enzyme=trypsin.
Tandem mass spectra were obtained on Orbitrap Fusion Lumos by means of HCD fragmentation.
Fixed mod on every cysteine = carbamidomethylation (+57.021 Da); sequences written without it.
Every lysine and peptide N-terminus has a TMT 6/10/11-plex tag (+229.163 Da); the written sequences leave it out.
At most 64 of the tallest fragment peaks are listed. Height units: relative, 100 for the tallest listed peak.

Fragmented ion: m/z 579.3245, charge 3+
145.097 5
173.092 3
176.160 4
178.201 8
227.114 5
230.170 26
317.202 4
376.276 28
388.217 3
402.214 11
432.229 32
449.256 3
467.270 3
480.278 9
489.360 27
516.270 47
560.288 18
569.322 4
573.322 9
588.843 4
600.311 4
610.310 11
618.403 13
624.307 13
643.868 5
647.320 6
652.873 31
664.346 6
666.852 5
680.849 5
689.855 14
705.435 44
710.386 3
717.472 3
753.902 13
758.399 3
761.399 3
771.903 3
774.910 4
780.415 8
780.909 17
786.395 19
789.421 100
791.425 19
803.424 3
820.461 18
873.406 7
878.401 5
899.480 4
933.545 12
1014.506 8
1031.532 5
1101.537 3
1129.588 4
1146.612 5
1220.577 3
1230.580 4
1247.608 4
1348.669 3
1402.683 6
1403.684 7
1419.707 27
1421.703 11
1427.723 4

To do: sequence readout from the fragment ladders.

The 3+ precursor ion, m/z 579.3245, has neutral mass 1734.952 Da.

The y ions, taken from the C-terminus, build up from water plus a proton (19.018):
y1 376.276: +357.258 = K(+229.16)
y2 489.360: +113.084 = L/I
y3 618.403: +129.043 = E
y4 705.435: +87.032 = S
y5 820.461: +115.026 = D
y6 933.545: +113.084 = L/I
Last y -> MH+ (whole peptide): 802.41 = an unassigned stretch

The b series is read from the N-terminus and starts from a proton (1.007):
b1 317.202: +316.195 = S with the terminal +229.16
b2 432.229: +115.027 = D
b3 560.288: +128.059 = Q
b4 647.320: +87.032 = S
b5 803.424: +156.104 = R
b7 1031.532: +228.108 = a gap consistent with D + L/I, or E + V, or M + P
b9 1247.608: +216.076 = a gap consistent with D + T, or E + S
Last b ion to whole peptide (MH+, less water): 470.34 = a gap consistent with K(+229.16) + L/I

Answer: the peptide is SDQSRLDSELK, with calculated mass 1734.952 Da. The mass differences alone cannot distinguish L from I.

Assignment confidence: 0.99
Fragment matches: whole tag (230.170), b1+ (317.202), y1+ (376.276), b5++ (402.214), b2+ (432.229), y2+ (489.360), b7++ (516.270), b3+ (560.288), precursor-H2O+++ (573.322), y8++ (588.843), y3+ (618.403), b9++ (624.307), y9-H2O++ (643.868), b4+ (647.320), y9++ (652.873), b10++ (680.849), y4+ (705.435), y10++ (710.386), b5-NH3+ (786.395), b5+ (803.424), y5+ (820.461), b6-NH3+ (899.480), y6+ (933.545), b7-NH3+ (1014.506), b7+ (1031.532), b8-NH3+ (1101.537), b9-NH3+ (1230.580), b9+ (1247.608)